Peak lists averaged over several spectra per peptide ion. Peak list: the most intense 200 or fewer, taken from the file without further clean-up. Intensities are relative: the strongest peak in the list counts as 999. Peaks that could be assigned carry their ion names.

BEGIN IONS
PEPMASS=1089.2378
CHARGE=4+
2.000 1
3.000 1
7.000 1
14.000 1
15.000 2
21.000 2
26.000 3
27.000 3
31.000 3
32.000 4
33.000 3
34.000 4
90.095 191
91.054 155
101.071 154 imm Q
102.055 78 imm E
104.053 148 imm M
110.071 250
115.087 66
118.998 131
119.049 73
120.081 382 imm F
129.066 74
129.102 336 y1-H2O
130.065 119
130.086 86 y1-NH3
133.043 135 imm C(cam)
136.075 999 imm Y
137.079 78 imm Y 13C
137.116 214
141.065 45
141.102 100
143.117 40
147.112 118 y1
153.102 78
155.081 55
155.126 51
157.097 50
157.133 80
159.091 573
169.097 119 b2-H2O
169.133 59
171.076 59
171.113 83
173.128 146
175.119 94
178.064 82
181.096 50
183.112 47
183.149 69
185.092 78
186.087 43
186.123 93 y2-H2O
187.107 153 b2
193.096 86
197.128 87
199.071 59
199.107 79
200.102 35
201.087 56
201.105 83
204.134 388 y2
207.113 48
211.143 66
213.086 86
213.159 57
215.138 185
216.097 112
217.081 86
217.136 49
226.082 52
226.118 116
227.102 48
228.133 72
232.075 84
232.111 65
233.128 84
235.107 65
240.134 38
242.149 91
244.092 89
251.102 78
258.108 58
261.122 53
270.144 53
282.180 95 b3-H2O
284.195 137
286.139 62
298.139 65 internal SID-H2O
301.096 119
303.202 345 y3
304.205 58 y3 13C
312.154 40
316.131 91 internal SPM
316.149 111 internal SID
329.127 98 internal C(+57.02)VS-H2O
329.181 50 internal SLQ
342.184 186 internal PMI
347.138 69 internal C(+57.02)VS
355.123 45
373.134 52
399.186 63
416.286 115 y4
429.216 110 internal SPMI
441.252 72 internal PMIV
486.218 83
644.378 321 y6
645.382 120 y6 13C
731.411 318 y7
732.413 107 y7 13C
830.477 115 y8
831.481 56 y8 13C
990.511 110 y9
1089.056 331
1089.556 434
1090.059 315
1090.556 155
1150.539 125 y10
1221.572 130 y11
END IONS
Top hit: VSIDTSSLQYEN(+0.98)DDLMRPDFNNDDYAIAC(+57.02)C(+57.02)VSPMIVGK
Confidence: unlikely
Next best: VSIDTSSLQYENDDLMRPDFN(+0.98)NDDYAIAC(+57.02)C(+57.02)VSPMIVGK - unlikely; VSIDTSSLQYENDDLMRPDFNN(+0.98)DDYAIAC(+57.02)C(+57.02)VSPMIVGK - unlikely
Localization is not certain.

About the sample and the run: The sample originates from Escherichia coli. Ion dissociation was performed by HCD.